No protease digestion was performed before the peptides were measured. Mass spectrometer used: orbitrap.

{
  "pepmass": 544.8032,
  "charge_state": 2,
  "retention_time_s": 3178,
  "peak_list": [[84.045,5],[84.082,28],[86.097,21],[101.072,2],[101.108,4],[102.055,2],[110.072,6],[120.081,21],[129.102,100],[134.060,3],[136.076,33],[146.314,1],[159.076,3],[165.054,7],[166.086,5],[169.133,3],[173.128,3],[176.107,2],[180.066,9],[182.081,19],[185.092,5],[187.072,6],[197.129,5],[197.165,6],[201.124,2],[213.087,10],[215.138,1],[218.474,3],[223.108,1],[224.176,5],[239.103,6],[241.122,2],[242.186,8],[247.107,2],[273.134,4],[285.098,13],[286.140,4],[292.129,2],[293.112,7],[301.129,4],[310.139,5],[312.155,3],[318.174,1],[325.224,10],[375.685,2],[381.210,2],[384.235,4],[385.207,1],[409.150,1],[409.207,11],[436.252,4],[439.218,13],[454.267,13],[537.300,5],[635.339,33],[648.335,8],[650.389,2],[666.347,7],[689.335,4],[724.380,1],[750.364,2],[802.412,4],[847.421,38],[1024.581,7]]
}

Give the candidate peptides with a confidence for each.
KLPDPVKEY
Confidence in the match: 0.99

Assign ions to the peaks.
- 84.05: Imm-E-H2O
- 84.08: Imm-K-NH3
- 86.10: Imm-L/I
- 101.11: a1
- 102.06: Imm-E
- 136.08: Imm-Y
- 182.08: y1
- 224.18: b2-H2O
- 242.19: b2
- 293.11: y2-H2O
- 310.14: internal-PDP
- 312.16: internal-DPV
- 318.17: y5^2
- 325.22: internal-PVK
- 375.69: y6^2
- 409.21: internal-PDPV
- 436.25: b4-H2O
- 439.22: y3
- 454.27: b4
- 537.30: internal-PDPVK
- 635.34: y5
- 650.39: b6
- 666.35: internal-PDPVKE
- 750.36: y6
- 847.42: y7

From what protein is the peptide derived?
Leucine-rich repeat serine/threonine-protein kinase 2 (LRRK2, Q5S007), residues 2091 to 2099.